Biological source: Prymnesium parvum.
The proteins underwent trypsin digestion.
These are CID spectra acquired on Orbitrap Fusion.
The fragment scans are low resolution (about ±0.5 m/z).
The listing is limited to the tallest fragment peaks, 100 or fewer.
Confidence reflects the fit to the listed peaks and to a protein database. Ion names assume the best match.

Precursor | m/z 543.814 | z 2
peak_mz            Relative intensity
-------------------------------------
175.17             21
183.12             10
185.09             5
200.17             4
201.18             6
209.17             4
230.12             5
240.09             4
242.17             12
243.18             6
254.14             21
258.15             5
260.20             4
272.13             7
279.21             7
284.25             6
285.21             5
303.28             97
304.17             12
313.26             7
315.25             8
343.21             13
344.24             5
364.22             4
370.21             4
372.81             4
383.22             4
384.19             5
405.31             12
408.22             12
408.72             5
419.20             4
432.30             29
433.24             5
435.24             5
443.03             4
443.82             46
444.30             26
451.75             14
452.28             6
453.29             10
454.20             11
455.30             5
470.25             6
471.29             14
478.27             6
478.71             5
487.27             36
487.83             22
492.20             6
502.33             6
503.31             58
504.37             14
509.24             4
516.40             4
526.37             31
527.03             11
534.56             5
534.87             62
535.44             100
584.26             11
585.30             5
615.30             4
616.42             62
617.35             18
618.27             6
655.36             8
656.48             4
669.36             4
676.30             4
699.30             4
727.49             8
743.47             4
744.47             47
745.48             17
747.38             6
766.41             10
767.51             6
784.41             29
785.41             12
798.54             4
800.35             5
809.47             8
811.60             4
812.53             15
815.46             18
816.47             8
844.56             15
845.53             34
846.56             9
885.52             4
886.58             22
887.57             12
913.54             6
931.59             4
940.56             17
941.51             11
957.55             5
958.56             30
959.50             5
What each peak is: 175.17: y(1), 183.12: b(2)-H2O, 201.18: b(2), 254.14: b(3)-H2O, 272.13: b(3), 303.28: y(2), 315.25: a(4), 343.21: b(4), 408.22: y(7)(2+), 432.30: y(3), 433.24: y(3) isotope, 443.82: y(8)(2+), 453.29: b(5)-H2O, 454.20: b(5)-NH3, 471.29: b(5), 487.27: y(9)(2+), 503.31: y(4), 504.37: y(4) isotope, 534.87: precursor-H2O(2+), 584.26: b(6), 585.30: b(6) isotope, 616.42: y(5), 617.35: y(5) isotope, 655.36: b(7), 656.48: b(7) isotope, 727.49: y(6)-NH3, 744.47: y(6), 745.48: y(6) isotope, 766.41: b(8)-H2O, 784.41: b(8), 785.41: b(8) isotope, 815.46: y(7), 816.47: y(7) isotope, 886.58: y(8), 887.57: y(8) isotope
Matches:
1. LSAAQLAEKR - 99%
PTMs: none; Calculated mass: 1085.6193 Da; Cleavages seen: 9 of 9; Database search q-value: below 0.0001; Taxon: Prymnesium parvum; Observed mass: 1085.613 Da